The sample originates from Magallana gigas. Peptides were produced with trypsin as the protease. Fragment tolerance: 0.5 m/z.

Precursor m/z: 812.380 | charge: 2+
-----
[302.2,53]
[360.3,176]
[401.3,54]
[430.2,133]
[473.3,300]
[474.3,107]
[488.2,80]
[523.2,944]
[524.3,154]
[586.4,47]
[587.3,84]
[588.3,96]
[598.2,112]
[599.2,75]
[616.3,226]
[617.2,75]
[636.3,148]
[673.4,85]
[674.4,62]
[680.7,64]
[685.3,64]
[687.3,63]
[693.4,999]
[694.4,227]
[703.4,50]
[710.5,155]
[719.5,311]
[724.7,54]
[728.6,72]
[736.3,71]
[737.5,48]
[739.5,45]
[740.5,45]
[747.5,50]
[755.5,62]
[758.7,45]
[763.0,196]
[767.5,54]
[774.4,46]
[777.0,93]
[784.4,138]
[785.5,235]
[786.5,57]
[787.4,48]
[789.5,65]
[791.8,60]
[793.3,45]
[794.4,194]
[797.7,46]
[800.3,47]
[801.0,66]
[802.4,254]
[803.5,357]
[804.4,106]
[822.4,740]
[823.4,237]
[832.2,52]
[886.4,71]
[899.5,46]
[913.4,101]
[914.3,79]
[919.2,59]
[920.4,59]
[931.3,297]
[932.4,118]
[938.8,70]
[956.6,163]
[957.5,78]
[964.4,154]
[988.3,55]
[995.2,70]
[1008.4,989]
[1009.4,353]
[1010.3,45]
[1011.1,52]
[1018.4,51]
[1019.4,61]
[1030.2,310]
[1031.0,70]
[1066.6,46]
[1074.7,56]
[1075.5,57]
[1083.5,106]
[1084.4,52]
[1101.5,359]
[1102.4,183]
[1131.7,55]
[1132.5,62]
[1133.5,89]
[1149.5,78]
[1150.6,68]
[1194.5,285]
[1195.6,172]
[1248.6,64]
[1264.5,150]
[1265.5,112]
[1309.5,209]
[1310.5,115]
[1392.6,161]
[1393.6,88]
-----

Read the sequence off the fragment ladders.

Precursor m/z 812.380, charge 2+, neutral mass 1622.745 Da.

y series, read from the C-terminus, starting from water plus a proton (19.018):
y ion 360.3: +341.3 = a gap, left open
y ion 523.2: +162.9 = Y
y ion 636.3: +113.1 = L/I
y ion 693.4: +57.1 = G
y ion 822.4: +129.0 = E
y ion 1008.4: +186.0 = W
y ion 1194.5: +186.1 = W
y ion 1309.5: +115.0 = D
Final y -> MH+: 314.3 = a gap, perhaps K/Q + W

b-ion ladder, read starting at the N-terminus, from a single proton (1.007):
b ion 430.2: +429.2 = a gap, left open
b ion 616.3: +186.1 = W
b ion 802.4: +186.1 = W
b ion 931.3: +128.9 = E
b ion 988.3: +57.0 = G
b ion 1101.5: +113.2 = L/I
b ion 1264.5: +163.0 = Y
b ion 1392.6: +128.1 = K/Q
What remains between the final b ion and the whole peptide (MH+, less water)? 213.1 = a gap, perhaps G + R, or N + V

These steps get as far as [314.3]DWWEGLY(K/Q)[213.1], leaving the gaps open. I and L are not distinguished.

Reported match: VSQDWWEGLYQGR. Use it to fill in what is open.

314.3 = VSQ (calculated 314.159)
213.1 = GR (calculated 213.123)
Total: 1622.748 Da calculated, 1622.745 Da from the precursor.

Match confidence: 0.99
Fragment ions: y3 360.3 | b4 430.2 | y4 523.2 | y4 isotope 524.3 | a5 588.3 | b5-H2O 598.2 | b5 616.3 | b5 isotope 617.2 | y5 636.3 | y6 693.4 | y6 isotope 694.4 | y11 2+ 719.5 | y12 2+ 763.0 | b6 802.4 | precursor-H2O 2+ 803.5 | y7 822.4 | y7 isotope 823.4 | b7-H2O 913.4 | b7 931.3 | b7 isotope 932.4 | b8 988.3 | y8 1008.4 | y8 isotope 1009.4 | b9-H2O 1083.5 | b9 1101.5 | b9 isotope 1102.4 | y9 1194.5 | y9 isotope 1195.6 | b10 1264.5 | b10 isotope 1265.5 | y10 1309.5 | y10 isotope 1310.5 | b11 1392.6 | b11 isotope 1393.6